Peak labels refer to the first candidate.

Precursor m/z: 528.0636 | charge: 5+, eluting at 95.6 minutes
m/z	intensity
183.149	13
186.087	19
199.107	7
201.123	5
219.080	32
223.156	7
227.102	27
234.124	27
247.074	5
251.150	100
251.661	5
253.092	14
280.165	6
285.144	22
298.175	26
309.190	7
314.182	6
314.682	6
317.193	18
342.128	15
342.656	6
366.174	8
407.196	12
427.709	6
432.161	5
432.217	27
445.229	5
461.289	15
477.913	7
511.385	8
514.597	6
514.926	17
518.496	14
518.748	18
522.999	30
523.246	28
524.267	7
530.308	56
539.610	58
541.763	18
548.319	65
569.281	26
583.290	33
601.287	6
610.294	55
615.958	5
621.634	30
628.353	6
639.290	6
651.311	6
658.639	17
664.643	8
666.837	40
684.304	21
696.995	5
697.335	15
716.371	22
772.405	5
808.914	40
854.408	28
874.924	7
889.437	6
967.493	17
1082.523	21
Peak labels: int. GQ at 186.087; int. PE-CO at 199.107; int. LS at 201.123; int. DM-CO at 219.080; a2+ at 223.156; int. PE at 227.102; int. DM at 247.074; b2+ at 251.150; int. HD at 253.092; int. PLS-H2O at 280.165; y5++ at 285.144; int. PLS at 298.175; b6-H2O++ at 314.182; y3+ at 317.193; int. PED at 342.128; y6++ at 342.656; int. LHD at 366.174; y11+++ at 407.196; y8++ at 427.709; y4+ at 432.217; b8++ at 445.229; b4+ at 461.289; y13+++ at 477.913; b5-H2O+ at 530.308; y15+++ at 539.610; y10++ at 541.763; b5+ at 548.319; y5+ at 569.281; y16+++ at 583.290; y11-H2O++ at 601.287; y11++ at 610.294; y17+++ at 621.634; y18+++ at 664.643; y12++ at 666.837; y6+ at 684.304; y19+++ at 696.995; y13++ at 716.371; y15++ at 808.914; y8+ at 854.408; b8+ at 889.437; y9+ at 967.493; y10+ at 1082.523
What it could be:
1) LHPLSPEDMGQVLHDLGLDHDAAR (prob. 0.99)
Modified residues: none
Theoretical neutral mass: 2635.2813 Da
Share of listed intensity explained: 78%
Cleavages seen: 17 of 23
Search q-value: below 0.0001
Species: Paracoccus denitrificans
Precursor neutral mass: 2635.282 Da
Residues whose order the peaks leave open: L1-H2, P3-L4, G10-Q11, G17-L18, A22-R24

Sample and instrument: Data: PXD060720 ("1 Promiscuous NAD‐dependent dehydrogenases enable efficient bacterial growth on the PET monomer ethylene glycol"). Sampled organism(s): Paracoccus denitrificans SD1. Experimental condition: material: cells. Digestion was done with trypsin. Setup: Orbitrap Exploris 480, HCD.